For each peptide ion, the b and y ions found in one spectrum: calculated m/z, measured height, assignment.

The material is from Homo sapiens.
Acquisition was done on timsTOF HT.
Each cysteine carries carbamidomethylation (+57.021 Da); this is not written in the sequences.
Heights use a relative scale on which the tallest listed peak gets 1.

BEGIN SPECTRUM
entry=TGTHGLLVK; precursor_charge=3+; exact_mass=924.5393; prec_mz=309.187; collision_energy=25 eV
m/e	RelativeIntensity	annotation
246.181	1.000	y2
359.265	0.611	y3
454.204	0.815	b5
472.349	0.426	y4
529.371	0.546	y5
567.289	0.407	b6
666.430	0.806	y6
END SPECTRUM

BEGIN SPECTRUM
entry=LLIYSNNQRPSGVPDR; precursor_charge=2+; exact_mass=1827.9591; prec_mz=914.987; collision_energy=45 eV
m/e	RelativeIntensity	annotation
340.259	0.312	b3
387.199	1.000	y3
727.373	0.649	y7
1102.600	0.597	b9
1286.685	0.468	b11
END SPECTRUM

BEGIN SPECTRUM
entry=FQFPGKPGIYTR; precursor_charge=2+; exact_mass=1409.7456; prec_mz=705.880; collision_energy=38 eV
m/e	RelativeIntensity	annotation
276.134	0.859	b2
423.203	0.750	b3
706.388	1.000	y6
802.425	0.728	b7
834.483	0.304	y7
891.505	0.826	y8
988.557	0.880	y9
1135.626	0.783	y10
1263.684	0.283	y11
END SPECTRUM

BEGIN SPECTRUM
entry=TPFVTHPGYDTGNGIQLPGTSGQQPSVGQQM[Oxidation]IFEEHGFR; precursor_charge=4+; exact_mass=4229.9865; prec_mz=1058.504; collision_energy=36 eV
m/e	RelativeIntensity	annotation
558.261	0.516	b10²⁺
591.274	0.297	y9²⁺
608.785	0.226	b11²⁺
694.318	0.348	b13²⁺
719.333	0.529	y11²⁺
722.828	0.361	b14²⁺
779.370	0.219	b15²⁺
840.894	0.406	y14²⁺
843.400	0.478	b16²⁺
889.420	0.606	y15²⁺
899.942	1.000	b17²⁺
948.468	0.239	b18²⁺
976.979	0.284	b19²⁺
1017.479	0.226	y17²⁺
1027.503	0.671	b20²⁺
1045.989	0.807	y18²⁺
1071.019	0.503	b21²⁺
1089.505	0.374	y19²⁺
1099.529	0.400	b22²⁺
1115.516	0.258	b10
1163.559	0.252	b23²⁺
1168.540	0.264	y21²⁺
1217.066	0.697	y22²⁺
1273.608	0.478	y23²⁺
1276.114	0.271	b25²⁺
1337.638	0.381	y24²⁺
1387.628	0.381	b13
1422.690	0.316	y26²⁺
1437.658	0.200	y11
END SPECTRUM

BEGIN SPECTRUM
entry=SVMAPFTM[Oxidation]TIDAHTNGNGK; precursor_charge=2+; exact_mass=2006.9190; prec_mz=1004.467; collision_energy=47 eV
m/e	RelativeIntensity	annotation
318.148	0.524	b3
389.185	0.440	b4
590.289	0.381	y6
727.348	0.548	y7
798.385	0.548	y8
913.412	1.000	y9
1026.496	0.524	y10
1127.544	0.500	y11
END SPECTRUM

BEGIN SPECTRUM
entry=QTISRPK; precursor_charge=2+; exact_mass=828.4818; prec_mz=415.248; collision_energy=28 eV
m/e	RelativeIntensity	annotation
230.114	0.024	b2
244.166	0.093	y2
400.267	0.117	y3
430.230	0.045	b4
487.299	0.594	y4
586.331	0.028	b5
600.383	1.000	y5
683.383	0.027	b6
701.430	0.228	y6
END SPECTRUM

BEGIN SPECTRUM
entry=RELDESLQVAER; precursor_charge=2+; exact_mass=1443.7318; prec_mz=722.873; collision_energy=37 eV
m/e	RelativeIntensity	annotation
514.262	0.545	b4
602.326	0.571	y5
715.410	0.649	y6
730.337	0.922	b6
931.484	0.520	y8
971.479	1.000	b8
1070.548	0.325	b9
1159.595	0.532	y10
1270.627	0.493	b11
1288.638	0.480	y11
END SPECTRUM